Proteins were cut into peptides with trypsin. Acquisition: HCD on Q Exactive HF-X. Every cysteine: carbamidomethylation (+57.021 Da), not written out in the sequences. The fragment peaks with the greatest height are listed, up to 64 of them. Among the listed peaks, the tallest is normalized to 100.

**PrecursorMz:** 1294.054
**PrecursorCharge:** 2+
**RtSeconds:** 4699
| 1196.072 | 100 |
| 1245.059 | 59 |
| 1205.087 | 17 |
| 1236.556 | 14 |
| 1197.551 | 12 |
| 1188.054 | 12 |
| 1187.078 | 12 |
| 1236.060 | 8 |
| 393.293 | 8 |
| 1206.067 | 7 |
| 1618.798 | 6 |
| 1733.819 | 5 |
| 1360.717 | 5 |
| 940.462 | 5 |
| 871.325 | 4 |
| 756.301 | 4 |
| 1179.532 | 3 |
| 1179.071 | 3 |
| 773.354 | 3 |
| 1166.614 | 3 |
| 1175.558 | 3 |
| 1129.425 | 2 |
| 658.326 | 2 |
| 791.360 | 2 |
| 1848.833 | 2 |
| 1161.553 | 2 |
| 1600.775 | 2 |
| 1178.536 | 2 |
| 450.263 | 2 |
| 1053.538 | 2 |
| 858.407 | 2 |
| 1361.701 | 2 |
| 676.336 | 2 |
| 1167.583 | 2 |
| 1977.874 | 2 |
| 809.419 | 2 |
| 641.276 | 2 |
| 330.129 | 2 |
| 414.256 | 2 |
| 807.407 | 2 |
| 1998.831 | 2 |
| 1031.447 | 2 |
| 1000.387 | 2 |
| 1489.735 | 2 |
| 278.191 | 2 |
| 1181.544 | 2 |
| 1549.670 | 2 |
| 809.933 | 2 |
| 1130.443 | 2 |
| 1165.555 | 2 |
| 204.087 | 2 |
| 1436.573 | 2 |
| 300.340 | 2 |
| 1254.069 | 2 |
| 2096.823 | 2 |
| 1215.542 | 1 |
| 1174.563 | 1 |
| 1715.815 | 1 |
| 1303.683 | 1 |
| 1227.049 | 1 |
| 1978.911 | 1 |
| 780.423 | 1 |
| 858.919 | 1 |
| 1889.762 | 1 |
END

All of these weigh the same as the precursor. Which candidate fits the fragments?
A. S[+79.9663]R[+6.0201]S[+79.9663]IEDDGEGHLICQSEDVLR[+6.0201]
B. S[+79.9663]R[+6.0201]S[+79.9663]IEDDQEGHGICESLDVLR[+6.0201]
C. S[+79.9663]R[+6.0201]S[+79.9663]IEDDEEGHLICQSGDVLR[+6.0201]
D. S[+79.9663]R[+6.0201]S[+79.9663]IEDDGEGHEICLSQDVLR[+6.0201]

Choice C, S[+79.9663]R[+6.0201]S[+79.9663]IEDDEEGHLICQSGDVLR[+6.0201]. The b and y ion matches total 6 for A, 7 for B, 13 for C and 6 for D.

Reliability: 99%
Annotated peaks: y3 at 393.293 | y7 at 780.423 | y8 at 940.462 | y9 at 1053.538 | y10 at 1166.614 | y11 at 1303.683 | y12 at 1360.717 | y13 at 1489.735 | y14 at 1618.798 | y15 at 1733.819 | y16 at 1848.833 | y17 at 1977.874 | b2 at 330.129 | y14-H2O at 1600.775 | y15-H2O at 1715.815 | y15-H2O^2 at 858.407 | y20-H3PO4^2 at 1161.553 | b5-H3PO4 at 641.276 | b6-H3PO4 at 756.301 | b7-H3PO4 at 871.325 | b8-H3PO4 at 1000.387 | b9-H3PO4 at 1129.425 | b12-H3PO4 at 1436.573 | b13-H3PO4 at 1549.670 | b18-H3PO4 at 2096.823 | precursor-H3PO4^2 at 1245.059